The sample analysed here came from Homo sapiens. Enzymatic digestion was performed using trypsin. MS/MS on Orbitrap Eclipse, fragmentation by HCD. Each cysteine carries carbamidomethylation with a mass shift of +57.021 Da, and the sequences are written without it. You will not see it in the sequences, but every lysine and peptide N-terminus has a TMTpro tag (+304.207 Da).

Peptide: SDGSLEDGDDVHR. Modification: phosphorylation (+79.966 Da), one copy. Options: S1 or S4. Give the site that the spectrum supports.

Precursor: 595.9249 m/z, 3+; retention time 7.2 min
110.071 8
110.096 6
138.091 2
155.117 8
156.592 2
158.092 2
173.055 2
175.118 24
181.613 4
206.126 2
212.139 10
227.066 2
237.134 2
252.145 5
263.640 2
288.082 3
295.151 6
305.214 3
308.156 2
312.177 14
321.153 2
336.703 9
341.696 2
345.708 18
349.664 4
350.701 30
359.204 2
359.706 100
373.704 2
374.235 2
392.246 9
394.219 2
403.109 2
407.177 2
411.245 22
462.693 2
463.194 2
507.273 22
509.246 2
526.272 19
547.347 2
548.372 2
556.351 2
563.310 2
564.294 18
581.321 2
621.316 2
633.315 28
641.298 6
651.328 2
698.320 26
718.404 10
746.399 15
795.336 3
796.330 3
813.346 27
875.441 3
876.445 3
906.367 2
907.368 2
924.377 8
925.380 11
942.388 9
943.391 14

Compatible with b1+ at 392.246, b2+ at 507.273 and b3+ at 564.294: S4. Not compatible: S1. Site assignment: S4 (SDGS(+79.97)LEDGDDVHR).

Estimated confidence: 0.99
What each peak is:
175.118: y1+
312.177: y2+
156.592: y2++
411.245: y3+
206.126: y3++
526.272: y4+
263.640: y4++
641.298: y5+
321.153: y5++
698.320: y6+
349.664: y6++
813.346: y7+
407.177: y7++
942.388: y8+
392.246: b1+
507.273: b2+
564.294: b3+
158.092: y1-NH3+
295.151: y2-NH3+
394.219: y3-NH3+
509.246: y4-NH3+
795.336: y7-H2O+
924.377: y8-H2O+
462.693: y8-H2O++
633.315: b4-H3PO4+
746.399: b5-H3PO4+
875.441: b6-H3PO4+
173.055: internal DG
237.134: internal VH
288.082: internal DGD
403.109: internal DGDD
110.071: imm(H)
305.214: tag ion
463.194: y8-H2O++ iso1
876.445: b6-H3PO4+ iso1